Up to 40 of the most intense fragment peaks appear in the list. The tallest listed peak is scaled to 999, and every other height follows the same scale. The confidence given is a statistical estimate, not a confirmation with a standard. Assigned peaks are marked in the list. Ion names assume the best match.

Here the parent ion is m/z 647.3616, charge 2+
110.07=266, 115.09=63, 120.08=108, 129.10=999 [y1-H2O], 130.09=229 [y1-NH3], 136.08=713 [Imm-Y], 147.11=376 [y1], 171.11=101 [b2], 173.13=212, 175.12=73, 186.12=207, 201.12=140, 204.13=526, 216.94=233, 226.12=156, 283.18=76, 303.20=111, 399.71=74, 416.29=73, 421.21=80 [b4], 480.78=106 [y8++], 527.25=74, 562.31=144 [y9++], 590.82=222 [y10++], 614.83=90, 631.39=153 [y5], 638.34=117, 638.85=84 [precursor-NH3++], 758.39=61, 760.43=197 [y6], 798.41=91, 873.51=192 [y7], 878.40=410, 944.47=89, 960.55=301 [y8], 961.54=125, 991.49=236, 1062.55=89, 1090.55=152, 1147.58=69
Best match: LGYSLEQRTVK 99%
Elemental formula: C57H96N16O18 | Calculated monoisotopic mass: 1292.7089 Da | Mass error: -0.2 ppm | Matched intensity: 50% | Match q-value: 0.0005

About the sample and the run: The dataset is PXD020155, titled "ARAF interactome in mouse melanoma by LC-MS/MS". The biological material was derived from Mus musculus. Experimental condition: strain: NRAS-mutated mouse melanoma cells; material: cultured melanoma cells; medium: HAM F-12 with 10% fetal bovine serum; extract: anti-ARAF immunoprecipitation, on-bead tryptic digest. Digestion enzyme: trypsin. Mass spectrometer: Q Exactive HF-X. Fragmentation method: HCD.